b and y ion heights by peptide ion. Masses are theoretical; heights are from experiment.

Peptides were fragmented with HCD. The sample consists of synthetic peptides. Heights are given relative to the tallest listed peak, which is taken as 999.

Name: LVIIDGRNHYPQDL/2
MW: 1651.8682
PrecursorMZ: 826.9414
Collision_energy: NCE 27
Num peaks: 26
213.1598 190 b2
326.2438 130 b3
375.1874 50 y3
439.3279 20 b4
472.2402 969 y4
509.7932 60 b9++
550.2676 50 y9++
591.3250 100 b10++
607.7811 30 y10++
635.3035 170 y5
639.8513 20 b11++
664.3231 60 y11++
703.8806 160 b12++
720.8651 240 y12++
761.3940 430 b13++
767.4774 20 b7
770.3994 150 y13++
772.3624 20 y6
881.5203 40 b8
886.4053 20 y7
1018.5792 240 b9
1099.5280 110 y9
1181.6426 999 b10
1214.5549 150 y10
1327.6389 130 y11
1440.7230 80 y12

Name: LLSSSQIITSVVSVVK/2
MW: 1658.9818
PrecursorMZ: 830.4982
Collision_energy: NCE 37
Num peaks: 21
147.1128 240 y1
227.1754 999 b2
246.1812 360 y2
314.2074 250 b3
345.2496 150 y3
401.2395 150 b4
432.2816 689 y4
488.2715 50 b5
531.3501 440 y5
616.3301 230 b6
630.4185 170 y6
717.4505 360 y7
729.4141 100 b7
818.4982 749 y8
842.4982 20 b8
931.5823 929 y9
1044.6664 380 y10
1172.7249 130 y11
1259.7570 100 y12
1346.7889 60 y13
1433.8210 140 y14

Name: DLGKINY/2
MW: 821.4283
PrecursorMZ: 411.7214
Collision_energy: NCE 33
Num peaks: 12
182.0812 719 y1
229.1183 220 b2
264.1630 10 b5++
286.1397 20 b3
296.1241 240 y2
354.2080 20 y6++
409.2082 160 y3
414.2347 200 b4
527.3188 130 b5
537.3031 110 y4
594.3246 999 y5
641.3617 60 b6

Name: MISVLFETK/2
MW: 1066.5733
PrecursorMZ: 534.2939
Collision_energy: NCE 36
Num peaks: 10
147.1128 110 y1
245.1318 280 b2
248.1605 480 y2
332.1638 110 b3
377.2031 200 y3
524.2715 490 y4
637.3555 410 y5
736.4240 150 y6
823.4560 999 y7
936.5400 120 y8

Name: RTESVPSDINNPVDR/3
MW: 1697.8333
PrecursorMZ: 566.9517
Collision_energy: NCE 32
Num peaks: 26
175.1190 190 y1
243.6372 120 y4++
290.1459 70 y2
300.6586 20 y5++
335.6796 20 b6++
387.1987 40 b3
389.2143 60 y3
436.7090 10 b8++
474.2307 210 b4
486.2671 669 y4
493.2511 10 b9++
550.2725 20 b10++
563.7780 150 y10++
573.2991 999 b5
600.3100 290 y5
607.2940 20 b11++
714.3529 519 y6
757.3839 50 b7
827.4370 80 y7
872.4108 799 b8
942.4639 80 y8
985.4949 90 b9
1029.4960 90 y9
1099.5378 80 b10
1126.5487 50 y10
1213.5808 30 b11

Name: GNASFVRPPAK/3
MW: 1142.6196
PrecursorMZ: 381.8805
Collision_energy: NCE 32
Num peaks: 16
147.1128 529 y1
172.0717 649 b2
206.6314 30 y4++
218.1499 60 y2
243.1088 60 b3
284.6819 150 y5++
315.2027 170 y3
334.2161 290 y6++
407.7503 659 y7++
412.2554 549 y4
451.2664 450 y8++
486.7849 100 y9++
568.3566 639 y5
667.4250 999 y6
814.4934 360 y7
901.5254 120 y8

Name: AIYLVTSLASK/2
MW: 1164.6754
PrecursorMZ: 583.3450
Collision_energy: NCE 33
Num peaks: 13
147.1128 60 y1
185.1284 420 b2
234.1448 100 y2
305.1819 160 y3
348.1918 380 b3
418.2660 70 y4
461.2758 80 b4
505.2980 150 y5
606.3457 549 y6
705.4141 999 y7
748.4240 30 b7
818.4982 509 y8
981.5615 739 y9

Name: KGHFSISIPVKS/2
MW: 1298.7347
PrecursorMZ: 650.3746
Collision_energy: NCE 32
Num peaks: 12
106.0499 92 y1
234.1448 999 y2
323.1826 148 b3
430.2660 758 y4
470.2510 130 b4
484.2716 185 b9++
557.8164 111 y10++
670.3671 185 b6
757.3992 240 b7
830.4982 148 y8
870.4832 943 b8
1066.6044 481 b10

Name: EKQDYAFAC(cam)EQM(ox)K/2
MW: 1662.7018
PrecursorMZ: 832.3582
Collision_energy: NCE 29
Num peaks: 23
147.1128 116 y1
258.1448 348 b2
294.1482 376 y2
386.2034 680 b3
422.2068 145 y3
501.2303 319 b4
551.2494 246 y4
664.2937 159 b5
711.2800 565 y5
735.3308 188 b6
759.3054 29 b12++
767.8369 275 y12++
782.3171 854 y6
882.3992 145 b7
929.3856 999 y7
953.4363 130 b8
1000.4227 912 y8
1113.4669 72 b9
1163.4860 550 y9
1242.5095 43 b10
1278.5129 565 y10
1370.5681 58 b11
1406.5715 319 y11

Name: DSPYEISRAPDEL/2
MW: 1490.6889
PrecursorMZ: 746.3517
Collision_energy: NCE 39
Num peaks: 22
132.1019 120 y1
203.0663 90 b2
300.1190 90 b3
376.1714 40 y3
463.1823 70 b4
473.2242 430 y4
510.2433 20 b9++
515.2642 40 y9++
544.2613 140 y5
592.2249 100 b5
645.3223 10 y11++
700.3624 190 y6
705.3090 10 b6
787.3945 999 y7
900.4785 849 y8
948.4421 140 b8
1019.4792 30 b9
1029.5211 989 y9
1116.5320 10 b10
1192.5845 629 y10
1231.5590 50 b11
1289.6372 110 y11